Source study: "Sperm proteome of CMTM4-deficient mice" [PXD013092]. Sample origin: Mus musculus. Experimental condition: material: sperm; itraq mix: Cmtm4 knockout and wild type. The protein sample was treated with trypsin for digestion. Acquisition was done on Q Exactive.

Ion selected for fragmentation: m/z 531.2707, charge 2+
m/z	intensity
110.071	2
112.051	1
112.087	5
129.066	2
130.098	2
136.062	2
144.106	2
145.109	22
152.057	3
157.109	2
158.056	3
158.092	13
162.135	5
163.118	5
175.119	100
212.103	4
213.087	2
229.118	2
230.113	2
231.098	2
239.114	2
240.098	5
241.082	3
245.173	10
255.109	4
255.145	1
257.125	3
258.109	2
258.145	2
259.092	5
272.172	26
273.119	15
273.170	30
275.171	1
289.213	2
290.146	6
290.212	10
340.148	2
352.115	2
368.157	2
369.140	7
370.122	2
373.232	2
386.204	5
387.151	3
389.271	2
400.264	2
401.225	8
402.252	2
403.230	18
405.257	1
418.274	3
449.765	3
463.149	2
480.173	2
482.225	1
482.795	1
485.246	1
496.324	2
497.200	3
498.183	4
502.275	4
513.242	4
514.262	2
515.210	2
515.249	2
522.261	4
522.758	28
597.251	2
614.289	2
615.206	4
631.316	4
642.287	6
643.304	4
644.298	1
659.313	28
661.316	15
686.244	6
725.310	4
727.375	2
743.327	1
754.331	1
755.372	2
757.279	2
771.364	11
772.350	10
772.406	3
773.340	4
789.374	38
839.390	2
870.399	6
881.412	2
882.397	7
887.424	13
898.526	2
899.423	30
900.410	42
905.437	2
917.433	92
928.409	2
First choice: [+144.1021]-QQEELDR (confidence 99%)
Mods: an iTRAQ 4-plex tag on the N-terminus | Calculated mass: 1060.5271 Da | Precursor error: -0.2 ppm | Cleavages seen: 5 of 6 | Species: Mus musculus | Precursor neutral mass: 1060.527 Da
Matched peaks:
175.119 y1
290.146 y2
403.230 y3
661.316 y5
789.374 y6
273.170 b1
401.225 b2
659.313 b4
887.424 b6
157.109 y1-H2O
158.092 y1-NH3
273.119 y2-NH3
386.204 y3-NH3
514.262 y4-H2O
515.249 y4-NH3
643.304 y5-H2O
771.364 y6-H2O
772.350 y6-NH3
513.242 b3-NH3
642.287 b4-NH3
755.372 b5-NH3
870.399 b6-NH3
245.173 a1
373.232 a2
502.275 a3
631.316 a4
522.261 prec-H2O(2+)
522.758 prec-NH3(2+)
229.118 internal LD
230.113 internal QE-CO
231.098 internal EE-CO
240.098 internal QE-H2O
241.082 internal EE-H2O
258.109 internal QE
259.092 internal EE
369.140 internal QEE-H2O
387.151 internal QEE
112.087 imm. R-NH3
145.109 intact tag